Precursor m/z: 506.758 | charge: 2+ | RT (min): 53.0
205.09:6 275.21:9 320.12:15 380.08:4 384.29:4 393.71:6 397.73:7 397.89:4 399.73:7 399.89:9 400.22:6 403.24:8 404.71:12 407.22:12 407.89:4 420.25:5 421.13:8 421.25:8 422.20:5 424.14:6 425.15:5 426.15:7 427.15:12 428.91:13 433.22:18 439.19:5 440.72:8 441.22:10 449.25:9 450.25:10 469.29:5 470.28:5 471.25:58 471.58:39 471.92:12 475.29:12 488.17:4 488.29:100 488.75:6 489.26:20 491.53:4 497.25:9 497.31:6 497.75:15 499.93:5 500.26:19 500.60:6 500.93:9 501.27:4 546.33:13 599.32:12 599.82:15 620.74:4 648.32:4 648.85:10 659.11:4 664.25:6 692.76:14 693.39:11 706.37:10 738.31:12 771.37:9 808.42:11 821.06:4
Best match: FGDFAAEKK (confident)
Mods: none
Cleavages seen: 6 of 8
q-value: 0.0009
Source protein: Ribosome biogenesis regulatory protein homolog (RRS1, Q15050)
Position in protein: 258-266
Residues whose order the peaks leave open: A6-E7
Peak labels: b2 205.09; y2 275.21; b3 320.12; y7++ 404.71; y8++ 433.22; y4 475.29; precursor-H2O++ 497.75; y5 546.33; y6 693.39; b7 738.31; y7 808.42

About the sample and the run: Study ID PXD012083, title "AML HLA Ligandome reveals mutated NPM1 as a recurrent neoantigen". Taxon: Homo sapiens. No protease was used to prepare these peptides. How were the ions fragmented? By CID.